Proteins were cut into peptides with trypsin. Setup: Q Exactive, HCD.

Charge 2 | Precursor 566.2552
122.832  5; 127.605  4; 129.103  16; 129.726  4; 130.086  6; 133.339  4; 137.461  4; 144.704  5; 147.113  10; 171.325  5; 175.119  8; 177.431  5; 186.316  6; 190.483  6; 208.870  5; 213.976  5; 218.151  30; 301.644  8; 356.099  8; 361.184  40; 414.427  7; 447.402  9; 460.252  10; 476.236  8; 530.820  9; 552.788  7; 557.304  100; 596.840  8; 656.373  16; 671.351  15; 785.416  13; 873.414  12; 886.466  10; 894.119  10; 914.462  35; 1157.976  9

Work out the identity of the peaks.
y1 at 175.119, y3 at 361.184, y4 at 460.252, y5 at 557.304, y6 at 671.351, y8 at 873.414

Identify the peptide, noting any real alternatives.
1. GGSGSDNPVGER, secure, 99%
Looks chimeric with: RASEIVEEAK [z=2] - y1 at 147.113, y2 at 218.151, y4 at 476.236, b6 at 656.373, b7 at 785.416, b8 at 914.462